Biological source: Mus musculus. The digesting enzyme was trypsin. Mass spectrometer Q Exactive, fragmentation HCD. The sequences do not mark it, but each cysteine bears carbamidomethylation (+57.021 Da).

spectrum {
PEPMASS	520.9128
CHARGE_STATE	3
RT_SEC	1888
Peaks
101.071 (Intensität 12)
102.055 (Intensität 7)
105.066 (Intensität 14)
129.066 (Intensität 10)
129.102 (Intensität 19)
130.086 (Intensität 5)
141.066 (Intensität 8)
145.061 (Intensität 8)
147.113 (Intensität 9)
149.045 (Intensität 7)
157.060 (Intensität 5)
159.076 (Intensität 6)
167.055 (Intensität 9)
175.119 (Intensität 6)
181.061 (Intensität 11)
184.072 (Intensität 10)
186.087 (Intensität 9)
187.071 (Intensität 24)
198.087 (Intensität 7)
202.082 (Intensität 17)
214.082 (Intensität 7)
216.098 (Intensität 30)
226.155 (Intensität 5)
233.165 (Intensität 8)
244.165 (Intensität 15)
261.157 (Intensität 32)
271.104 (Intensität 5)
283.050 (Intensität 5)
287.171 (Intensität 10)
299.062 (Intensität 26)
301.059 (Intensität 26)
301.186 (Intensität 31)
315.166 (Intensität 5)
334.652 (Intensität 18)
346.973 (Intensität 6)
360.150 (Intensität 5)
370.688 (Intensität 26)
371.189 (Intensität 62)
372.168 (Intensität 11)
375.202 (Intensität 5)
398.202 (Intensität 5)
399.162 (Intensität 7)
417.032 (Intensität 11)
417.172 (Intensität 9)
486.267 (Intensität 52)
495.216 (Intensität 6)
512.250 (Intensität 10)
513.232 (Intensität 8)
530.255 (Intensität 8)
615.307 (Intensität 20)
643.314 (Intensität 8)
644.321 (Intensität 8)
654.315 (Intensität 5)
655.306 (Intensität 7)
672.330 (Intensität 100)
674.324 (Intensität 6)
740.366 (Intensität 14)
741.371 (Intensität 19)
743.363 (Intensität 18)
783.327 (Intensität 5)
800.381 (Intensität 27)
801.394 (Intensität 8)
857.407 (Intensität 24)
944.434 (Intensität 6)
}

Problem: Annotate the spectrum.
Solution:
| m/z | ion |
|---|---|
| 672.33 | y7+ |
| 486.27 | y5+ |
| 301.19 | y3+ |
| 216.10 | b2+ |
| 800.38 | y9+ |
| 187.07 | internal GE |
| 857.41 | y10+ |
| 615.31 | y6+ |
| 129.10 | y1-H2O+ |
| 743.36 | y8+ |
| 202.08 | internal GSG |
| 244.17 | y2+ |
| 101.07 | Q immonium |
| 129.07 | internal GA |
| 184.07 | internal GSG-H2O |
| 512.25 | b6-H2O+ |
| 417.17 | b5+ |
| 186.09 | internal QG |
| 147.11 | y1+ |
| 513.23 | b6-NH3+ |
| 530.26 | b6+ |
| 145.06 | internal GS |
| 198.09 | b2-H2O+ |
| 655.31 | y7-NH3+ |
| 399.16 | b5-H2O+ |
| 102.06 | E immonium |
| 159.08 | internal GE-CO |
| 944.43 | y11+ |
| 360.15 | b4+ |
| 315.17 | internal GSGL |
| 130.09 | y1-NH3+ |
| 654.32 | y7-H2O+ |
| 226.16 | y2-H2O+ |

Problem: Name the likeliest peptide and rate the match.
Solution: SQGSGLSSGGAGEGQGPK
Confidence: firm
Other possibilities: n/a